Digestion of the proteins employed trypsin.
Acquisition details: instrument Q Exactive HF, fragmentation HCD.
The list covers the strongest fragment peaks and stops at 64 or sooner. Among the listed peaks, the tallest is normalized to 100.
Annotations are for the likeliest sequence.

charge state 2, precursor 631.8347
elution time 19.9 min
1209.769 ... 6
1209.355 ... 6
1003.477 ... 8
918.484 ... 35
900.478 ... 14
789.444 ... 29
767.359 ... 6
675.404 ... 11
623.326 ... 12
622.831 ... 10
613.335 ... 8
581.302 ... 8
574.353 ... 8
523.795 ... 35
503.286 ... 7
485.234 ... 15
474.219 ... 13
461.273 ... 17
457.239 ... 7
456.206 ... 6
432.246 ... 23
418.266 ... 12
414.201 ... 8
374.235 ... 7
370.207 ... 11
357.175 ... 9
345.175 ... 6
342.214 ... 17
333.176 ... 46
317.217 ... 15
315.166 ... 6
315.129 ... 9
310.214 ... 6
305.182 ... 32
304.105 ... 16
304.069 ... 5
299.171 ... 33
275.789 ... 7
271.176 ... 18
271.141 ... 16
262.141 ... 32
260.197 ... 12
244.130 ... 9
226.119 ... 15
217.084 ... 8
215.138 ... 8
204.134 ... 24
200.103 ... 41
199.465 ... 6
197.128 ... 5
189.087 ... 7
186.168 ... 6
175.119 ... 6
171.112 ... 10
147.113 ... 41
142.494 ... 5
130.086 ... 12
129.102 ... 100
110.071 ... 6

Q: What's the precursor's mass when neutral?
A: The m/z less the proton mass (1.00728), all multiplied by 2, is 1261.655 Da.

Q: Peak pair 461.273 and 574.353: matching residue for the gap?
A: The difference is 113.080, which corresponds to leucine or isoleucine (L/I), residue mass 113.084.

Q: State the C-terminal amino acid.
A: K = lysine.

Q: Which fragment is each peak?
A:
y1-H2O: 129.102
y1: 147.113
y9 2+: 523.795
y8: 918.484
y7: 789.444
y4: 461.273
y8-H2O: 900.478
b4: 474.219
precursor-NH3 2+: 623.326
y2: 260.197
y1-NH3: 130.086
y6: 675.404
precursor-H2O 2+: 622.831
y5: 574.353
b9: 1003.477
y10 2+: 581.302
b2: 217.084
y3: 374.235
a2: 189.087
b4-H2O: 456.206
b3: 345.175
internal-LSN: 315.166

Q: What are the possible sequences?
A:
1) TDKENTLSNIK | 99%

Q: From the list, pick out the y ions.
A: y1, y2, y3, y4, y5, y6, y7, y8, y9 and y10.

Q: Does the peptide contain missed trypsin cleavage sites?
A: Yes, 1: after K3.